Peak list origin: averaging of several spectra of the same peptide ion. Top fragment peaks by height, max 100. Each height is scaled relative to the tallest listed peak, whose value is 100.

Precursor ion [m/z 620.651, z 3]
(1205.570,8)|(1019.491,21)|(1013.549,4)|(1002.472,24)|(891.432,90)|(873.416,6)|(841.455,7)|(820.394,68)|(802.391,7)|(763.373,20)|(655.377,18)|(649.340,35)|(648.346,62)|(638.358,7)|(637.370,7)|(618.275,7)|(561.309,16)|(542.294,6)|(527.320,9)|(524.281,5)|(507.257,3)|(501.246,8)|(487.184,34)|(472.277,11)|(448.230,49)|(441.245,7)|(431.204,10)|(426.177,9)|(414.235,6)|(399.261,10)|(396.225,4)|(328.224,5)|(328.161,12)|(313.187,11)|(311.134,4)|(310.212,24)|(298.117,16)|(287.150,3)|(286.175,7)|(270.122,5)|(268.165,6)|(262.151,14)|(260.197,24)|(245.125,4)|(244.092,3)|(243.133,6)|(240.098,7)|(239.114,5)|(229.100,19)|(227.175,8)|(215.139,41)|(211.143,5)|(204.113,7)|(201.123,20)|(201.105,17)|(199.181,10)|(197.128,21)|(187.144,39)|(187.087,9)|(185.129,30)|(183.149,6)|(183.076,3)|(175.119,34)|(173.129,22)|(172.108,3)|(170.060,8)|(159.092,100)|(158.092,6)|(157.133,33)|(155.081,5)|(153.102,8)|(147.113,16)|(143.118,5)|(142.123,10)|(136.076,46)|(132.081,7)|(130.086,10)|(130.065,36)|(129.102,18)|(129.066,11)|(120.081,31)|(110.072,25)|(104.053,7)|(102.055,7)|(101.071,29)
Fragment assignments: 159.092 Imm-W; 891.432 y8; 820.394 y7; 648.346 y5; 448.230 y3; 215.139 b2; 187.144 a2; 649.340 y5 M+1; 175.119 y1; 157.133 int. LA-CO; 185.129 int. LA; 101.071 Imm-Q; 310.212 b3-H2O; 1002.472 y9-NH3; 173.129 int. SI-CO; 197.128 b2-H2O; 1019.491 y9; 201.123 int. SI; 763.373 y6; 655.377 b6; 561.309 y4; 262.151 y2; 328.161 int. AQQ; 129.066 int. AG; 313.187 int. LAQ; 399.261 b4; 431.204 y3-NH3; 527.320 b5; 1205.570 y10; 501.246 y9-H2O++; 286.175 int. TLA; 637.370 b6-H2O; 441.245 int. LAQQ; 802.391 y7-H2O; 841.455 b7; 158.092 y1-NH3; 873.416 y8-H2O; 414.235 int. TLAQ; 268.165 int. TLA-H2O; 328.224 b3; 245.125 y2-NH3; 244.092 int. AGD
Possible identities:
#1 ITLAQQWQAGDSIWSR [almost certain]
Mods: none
Molecular formula: C83H126N24O25
Calculated monoisotopic mass: 1858.9326 Da
Cleavages seen: 14 of 15
Source protein: Maltoporin (lamB, P02943)
Protein positions: 370-385
Stretches of unproven order: I1-T2

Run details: The analysed material came from Escherichia coli. Fragmentation method: HCD.